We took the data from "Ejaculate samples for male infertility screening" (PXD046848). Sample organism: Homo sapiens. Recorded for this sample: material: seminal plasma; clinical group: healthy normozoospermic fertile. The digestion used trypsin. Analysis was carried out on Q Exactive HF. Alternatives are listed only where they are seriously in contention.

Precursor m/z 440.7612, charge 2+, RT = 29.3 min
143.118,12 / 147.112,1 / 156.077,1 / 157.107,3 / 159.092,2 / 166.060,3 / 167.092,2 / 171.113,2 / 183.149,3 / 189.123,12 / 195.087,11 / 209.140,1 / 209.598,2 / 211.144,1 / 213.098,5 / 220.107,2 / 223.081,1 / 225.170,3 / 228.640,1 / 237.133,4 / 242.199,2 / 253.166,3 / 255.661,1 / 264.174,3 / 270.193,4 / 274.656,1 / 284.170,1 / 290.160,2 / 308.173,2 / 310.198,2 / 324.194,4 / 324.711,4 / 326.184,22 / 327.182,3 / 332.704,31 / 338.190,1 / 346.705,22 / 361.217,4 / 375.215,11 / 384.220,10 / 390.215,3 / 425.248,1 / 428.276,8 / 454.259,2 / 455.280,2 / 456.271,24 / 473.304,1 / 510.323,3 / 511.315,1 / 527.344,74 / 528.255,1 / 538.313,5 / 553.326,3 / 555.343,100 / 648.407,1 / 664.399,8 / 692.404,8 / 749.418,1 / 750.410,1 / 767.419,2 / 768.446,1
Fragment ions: 189.123 -> y2, 326.184 -> y3, 425.248 -> y4, 270.193 -> b2, 456.271 -> b3, 555.343 -> b4, 692.404 -> b5, 346.705 -> b5(2+), 749.418 -> b6, 375.215 -> b6(2+), 171.113 -> y2-18, 308.173 -> y3-18, 253.166 -> b2-17, 538.313 -> b4-17, 338.190 -> b5-17(2+), 242.199 -> a2, 428.276 -> a3, 527.344 -> a4, 167.092 -> int HG-28, 195.087 -> int HG, 209.140 -> int VH-28, 237.133 -> int VH, 159.092 -> imm(W)
Peptide call: RLWVHGL, 95%
Modified residues: none
Calculated mass: 879.5079 Da
Backbone bonds with an ion: 5 of 6
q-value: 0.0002
Order not fixed by the main ion series: R1-L2